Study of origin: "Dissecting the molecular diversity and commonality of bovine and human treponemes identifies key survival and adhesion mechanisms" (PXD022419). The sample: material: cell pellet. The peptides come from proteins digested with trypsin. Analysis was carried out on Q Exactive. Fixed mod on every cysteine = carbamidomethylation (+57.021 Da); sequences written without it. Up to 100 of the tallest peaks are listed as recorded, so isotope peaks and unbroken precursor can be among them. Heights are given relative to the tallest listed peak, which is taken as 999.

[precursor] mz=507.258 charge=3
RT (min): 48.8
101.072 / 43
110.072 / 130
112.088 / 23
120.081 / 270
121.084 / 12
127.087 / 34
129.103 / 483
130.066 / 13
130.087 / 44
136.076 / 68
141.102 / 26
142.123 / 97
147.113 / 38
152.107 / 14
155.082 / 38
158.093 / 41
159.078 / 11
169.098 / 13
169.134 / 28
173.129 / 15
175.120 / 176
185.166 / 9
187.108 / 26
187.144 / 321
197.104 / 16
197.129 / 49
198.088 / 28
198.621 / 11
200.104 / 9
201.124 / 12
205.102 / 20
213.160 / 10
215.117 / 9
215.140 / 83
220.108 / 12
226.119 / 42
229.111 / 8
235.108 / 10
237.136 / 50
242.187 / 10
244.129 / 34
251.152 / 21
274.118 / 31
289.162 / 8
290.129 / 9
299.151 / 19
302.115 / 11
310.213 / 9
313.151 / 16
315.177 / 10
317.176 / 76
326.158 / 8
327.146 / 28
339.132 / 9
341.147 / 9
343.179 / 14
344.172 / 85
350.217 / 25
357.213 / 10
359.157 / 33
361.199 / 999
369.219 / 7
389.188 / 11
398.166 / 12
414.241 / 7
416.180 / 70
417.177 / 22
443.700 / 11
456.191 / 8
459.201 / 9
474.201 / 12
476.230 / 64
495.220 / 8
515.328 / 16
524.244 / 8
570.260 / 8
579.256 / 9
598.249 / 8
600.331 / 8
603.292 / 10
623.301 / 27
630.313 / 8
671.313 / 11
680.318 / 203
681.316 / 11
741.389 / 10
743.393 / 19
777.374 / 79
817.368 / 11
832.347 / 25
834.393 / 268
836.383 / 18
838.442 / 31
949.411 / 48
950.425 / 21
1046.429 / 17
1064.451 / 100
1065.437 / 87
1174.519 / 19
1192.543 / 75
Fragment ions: {"175.120": "y1 +R", "361.199": "y2 +W", "476.230": "y3 +D", "623.301": "y4 +F", "680.318": "y5 +G", "777.374": "y6 +P", "389.188": "y6^2", "834.393": "y7 +G", "949.411": "y8 +D", "1064.451": "y9 +D", "1192.543": "y10 +K", "215.140": "b2 +IT", "743.393": "b7", "158.093": "y1-NH3", "344.172": "y2-NH3", "459.201": "y3-NH3", "817.368": "y7-NH3", "1046.429": "y9-H2O", "1174.519": "y10-H2O", "197.129": "b2-H2O", "310.213": "b3-H2O", "187.144": "a2", "127.087": "GP-CO internal", "155.082": "GP internal", "242.187": "IK internal", "244.129": "KD internal", "274.118": "DW-CO internal", "302.115": "DW internal", "357.213": "IKD internal", "359.157": "KDD internal", "416.180": "KDDG internal", "417.177": "PGFD internal", "112.088": "imm R-NH3", "120.081": "imm F", "121.084": "imm F iso1", "681.316": "y5 iso1"}
Assignment: ITIKDDGPGFDWR
Certainty: 99%
Molecular formula: C69H102N18O21
Calculated monoisotopic mass: 1518.7467 Da
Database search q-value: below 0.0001
Source protein: Cyclic nucleotide-binding domain-containing protein (HMPREF9195_00353, A0AA87NTG0)
Position in protein: 244-256
Residues the ladder does not order: I1-T2